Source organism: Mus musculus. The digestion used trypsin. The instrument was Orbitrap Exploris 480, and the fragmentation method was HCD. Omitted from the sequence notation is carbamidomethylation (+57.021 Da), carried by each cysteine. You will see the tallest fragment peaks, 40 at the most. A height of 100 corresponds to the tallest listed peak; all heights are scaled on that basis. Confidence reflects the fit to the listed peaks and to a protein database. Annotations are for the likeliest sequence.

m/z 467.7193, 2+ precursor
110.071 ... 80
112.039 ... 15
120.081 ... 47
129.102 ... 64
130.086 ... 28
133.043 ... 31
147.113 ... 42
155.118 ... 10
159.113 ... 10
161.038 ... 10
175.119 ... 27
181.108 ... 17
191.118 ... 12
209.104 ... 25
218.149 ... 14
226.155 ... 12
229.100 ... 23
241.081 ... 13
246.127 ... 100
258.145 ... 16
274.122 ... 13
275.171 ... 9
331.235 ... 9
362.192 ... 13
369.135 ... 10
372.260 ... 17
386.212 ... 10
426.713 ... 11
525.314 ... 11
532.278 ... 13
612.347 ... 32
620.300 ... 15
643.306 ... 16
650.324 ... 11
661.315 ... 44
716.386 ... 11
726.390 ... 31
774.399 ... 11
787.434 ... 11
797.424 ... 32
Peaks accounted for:
| m/z | ion |
|---|---|
| 147.113 | y1 |
| 275.171 | y2 |
| 661.315 | y5 |
| 774.399 | y6 |
| 274.122 | b2 |
| 129.102 | y1-H2O |
| 130.086 | y1-NH3 |
| 258.145 | y2-NH3 |
| 643.306 | y5-H2O |
| 133.043 | a1 |
| 246.127 | a2 |
Top candidate: CLEEQQK (prob. 99%)
Error: +1.6 ppm; Intensity explained: 40%; Backbone bonds with an ion: 4 of 6; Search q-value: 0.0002; From protein: Serine/threonine-protein kinase Nek9 (Nek9, Q8K1R7); Precursor neutral mass: 933.424 Da